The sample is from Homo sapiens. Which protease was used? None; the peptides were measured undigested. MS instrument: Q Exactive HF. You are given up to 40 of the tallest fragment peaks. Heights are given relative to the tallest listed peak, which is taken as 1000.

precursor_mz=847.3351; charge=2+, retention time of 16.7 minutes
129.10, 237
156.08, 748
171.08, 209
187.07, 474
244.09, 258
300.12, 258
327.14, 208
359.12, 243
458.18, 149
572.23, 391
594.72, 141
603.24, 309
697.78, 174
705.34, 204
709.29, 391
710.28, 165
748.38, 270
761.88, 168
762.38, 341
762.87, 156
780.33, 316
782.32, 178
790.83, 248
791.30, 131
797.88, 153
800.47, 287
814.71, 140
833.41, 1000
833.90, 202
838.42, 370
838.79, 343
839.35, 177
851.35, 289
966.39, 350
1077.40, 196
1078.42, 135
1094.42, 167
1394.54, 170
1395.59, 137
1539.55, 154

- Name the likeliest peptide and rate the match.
  (ac)-AGEGDQQDAAHNMGNH
Probability correct: 0.99

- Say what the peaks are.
  - 156.08: y1
- 171.08: b2
- 187.07: internal GE
- 244.09: internal DQ
- 300.12: b3
- 327.14: y3
- 359.12: internal GEGD
- 458.18: y4
- 572.23: y5
- 603.24: y11-NH3++
- 697.78: y13++
- 709.29: y6
- 710.28: b7-H2O
- 780.33: y7
- 851.35: y8
- 966.39: y9
- 1077.40: y10-NH3
- 1078.42: y10-NH3 isotope
- 1394.54: y13